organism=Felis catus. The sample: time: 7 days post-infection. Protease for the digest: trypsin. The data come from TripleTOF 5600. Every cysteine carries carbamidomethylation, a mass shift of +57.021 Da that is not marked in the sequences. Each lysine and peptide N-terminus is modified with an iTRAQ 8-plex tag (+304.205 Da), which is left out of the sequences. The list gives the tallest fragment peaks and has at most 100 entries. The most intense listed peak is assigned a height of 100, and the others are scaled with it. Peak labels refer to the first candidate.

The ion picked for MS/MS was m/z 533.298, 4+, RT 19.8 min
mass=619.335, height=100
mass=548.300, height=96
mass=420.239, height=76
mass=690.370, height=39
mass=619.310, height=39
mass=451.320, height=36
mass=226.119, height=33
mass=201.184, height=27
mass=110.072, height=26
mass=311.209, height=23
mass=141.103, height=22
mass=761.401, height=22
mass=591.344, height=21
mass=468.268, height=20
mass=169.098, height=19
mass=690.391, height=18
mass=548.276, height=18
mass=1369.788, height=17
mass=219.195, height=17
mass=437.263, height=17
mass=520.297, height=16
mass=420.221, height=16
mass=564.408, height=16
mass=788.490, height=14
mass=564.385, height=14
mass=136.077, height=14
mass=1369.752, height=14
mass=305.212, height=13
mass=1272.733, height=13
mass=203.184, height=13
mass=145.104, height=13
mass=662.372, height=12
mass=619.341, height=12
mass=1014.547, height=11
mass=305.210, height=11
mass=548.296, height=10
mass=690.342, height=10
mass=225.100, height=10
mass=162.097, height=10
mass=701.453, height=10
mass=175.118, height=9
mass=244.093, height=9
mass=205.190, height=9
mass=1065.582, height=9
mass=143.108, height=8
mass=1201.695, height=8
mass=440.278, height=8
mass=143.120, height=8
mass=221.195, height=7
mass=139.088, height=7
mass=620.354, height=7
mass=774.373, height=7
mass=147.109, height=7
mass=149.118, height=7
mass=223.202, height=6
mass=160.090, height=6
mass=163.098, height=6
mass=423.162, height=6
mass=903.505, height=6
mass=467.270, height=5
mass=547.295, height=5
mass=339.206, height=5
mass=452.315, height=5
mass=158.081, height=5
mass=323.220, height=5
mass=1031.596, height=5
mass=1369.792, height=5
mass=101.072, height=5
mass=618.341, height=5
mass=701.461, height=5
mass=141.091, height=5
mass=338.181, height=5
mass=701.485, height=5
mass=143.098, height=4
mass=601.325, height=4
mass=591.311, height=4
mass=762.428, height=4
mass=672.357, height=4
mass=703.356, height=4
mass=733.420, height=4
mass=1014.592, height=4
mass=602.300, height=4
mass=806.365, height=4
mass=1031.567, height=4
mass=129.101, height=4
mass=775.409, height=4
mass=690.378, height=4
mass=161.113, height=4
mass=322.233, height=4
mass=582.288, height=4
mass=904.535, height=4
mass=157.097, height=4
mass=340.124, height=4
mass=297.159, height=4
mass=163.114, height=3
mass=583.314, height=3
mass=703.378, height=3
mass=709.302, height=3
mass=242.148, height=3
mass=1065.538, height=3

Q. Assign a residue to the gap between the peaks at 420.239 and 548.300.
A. The gap comes to 128.061. The residue that fits is glutamine (Q), residue mass 128.059.

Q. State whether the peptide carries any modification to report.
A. No modification to report.

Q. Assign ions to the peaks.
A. imm(Q) = 101.072 | imm(H) = 110.072 | int(AP-CO) = 141.103 | int(AP) = 169.098 | int(SH) = 225.100 | int(PAG) = 226.119 | int(IQ) = 242.148 | int(QD) = 244.093 | cleaved tag = 305.212 | int(SHL) = 338.181 | int(DSH) = 340.124 | b1 = 420.239 | y1 = 451.320 | a2 = 520.297 | b2 = 548.300 | y2 = 564.408 | int(PAGIQD) = 582.288 | a3 = 591.344 | b3-H2O = 601.325 | b3-NH3 = 602.300 | b3 = 619.335 | b4-H2O = 672.357 | b4 = 690.370 | y3 = 701.461 | b5 = 761.401 | y4 = 788.490 | y5 = 903.505 | y6-NH3 = 1014.547 | y6 = 1031.567 | y8 = 1201.695 | y9 = 1272.733 | y10 = 1369.788

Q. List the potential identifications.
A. DQAAAPAGIQDSHLK 99%

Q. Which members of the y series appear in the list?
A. y1, y2, y3, y4, y5, y6, y8, y9 and y10.